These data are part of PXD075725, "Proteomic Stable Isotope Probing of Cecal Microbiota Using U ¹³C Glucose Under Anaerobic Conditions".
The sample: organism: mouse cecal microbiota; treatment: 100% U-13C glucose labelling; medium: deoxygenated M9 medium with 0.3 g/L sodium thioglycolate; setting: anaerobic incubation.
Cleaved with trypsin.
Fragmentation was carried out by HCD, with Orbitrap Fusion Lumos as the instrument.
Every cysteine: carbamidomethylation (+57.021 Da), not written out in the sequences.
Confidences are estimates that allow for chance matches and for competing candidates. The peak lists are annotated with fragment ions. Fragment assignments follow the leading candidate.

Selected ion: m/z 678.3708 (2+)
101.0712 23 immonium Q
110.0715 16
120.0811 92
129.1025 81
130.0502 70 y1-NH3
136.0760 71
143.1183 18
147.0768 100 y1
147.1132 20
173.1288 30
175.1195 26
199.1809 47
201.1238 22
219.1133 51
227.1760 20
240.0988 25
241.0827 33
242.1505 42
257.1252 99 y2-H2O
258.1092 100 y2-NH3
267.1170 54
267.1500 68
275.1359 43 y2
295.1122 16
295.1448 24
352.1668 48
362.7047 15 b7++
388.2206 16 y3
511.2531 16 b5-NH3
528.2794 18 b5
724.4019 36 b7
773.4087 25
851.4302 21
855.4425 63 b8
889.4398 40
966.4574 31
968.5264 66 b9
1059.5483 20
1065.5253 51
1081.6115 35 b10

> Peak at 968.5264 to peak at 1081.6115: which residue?
The gap comes to 113.0851. The residue that fits is leucine or isoleucine (L/I), residue mass 113.0841.

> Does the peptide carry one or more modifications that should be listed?
No, none to report.

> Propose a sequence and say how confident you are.
KVGENPVMLLQQ
Probability correct: 0.99

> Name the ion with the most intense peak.
m/z 147.0768 is due to y1, that is, the last residue (Q), charge 1+.